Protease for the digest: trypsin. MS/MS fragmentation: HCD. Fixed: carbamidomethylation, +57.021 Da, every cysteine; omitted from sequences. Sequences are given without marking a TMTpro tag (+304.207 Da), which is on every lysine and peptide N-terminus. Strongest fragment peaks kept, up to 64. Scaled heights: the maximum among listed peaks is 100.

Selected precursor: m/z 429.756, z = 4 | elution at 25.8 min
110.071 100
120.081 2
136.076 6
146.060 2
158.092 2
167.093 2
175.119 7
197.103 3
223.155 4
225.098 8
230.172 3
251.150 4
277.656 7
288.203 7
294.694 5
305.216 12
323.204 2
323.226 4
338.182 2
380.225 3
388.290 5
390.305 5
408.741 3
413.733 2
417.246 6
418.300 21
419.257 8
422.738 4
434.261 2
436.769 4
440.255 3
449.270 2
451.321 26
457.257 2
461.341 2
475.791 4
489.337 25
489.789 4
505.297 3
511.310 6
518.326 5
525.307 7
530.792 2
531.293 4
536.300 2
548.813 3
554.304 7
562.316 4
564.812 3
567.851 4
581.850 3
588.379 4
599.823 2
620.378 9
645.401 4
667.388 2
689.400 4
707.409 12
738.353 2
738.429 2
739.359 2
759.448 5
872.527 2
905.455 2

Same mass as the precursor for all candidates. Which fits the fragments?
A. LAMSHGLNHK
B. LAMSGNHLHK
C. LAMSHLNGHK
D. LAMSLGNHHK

C, sequence LAMSHLNGHK. Match counts for b and y ions: 13 for A, 10 for B, 18 for C and 10 for D.

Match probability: 0.90
Explained peaks: 110.071: H immonium | 197.103: internal-SH-CO | 223.155: internal-HL-CO | 225.098: internal-SH | 251.150: internal-HL | 294.694: y2²⁺ | 305.216: tag ion | 323.204: y3²⁺ | 338.182: internal-SHL | 380.225: y4²⁺ | 390.305: a1 | 413.733: b5-H2O²⁺ | 418.300: b1 | 422.738: b5²⁺ | 436.769: y5²⁺ | 451.321: y1 | 461.341: a2 | 489.337: b2 | 505.297: y6²⁺ | 536.300: b7²⁺ | 548.813: y7²⁺ | 564.812: b8²⁺ | 588.379: y2 | 620.378: b3 | 645.401: y3 | 689.400: b4-H2O | 707.409: b4 | 759.448: y4 | 872.527: y5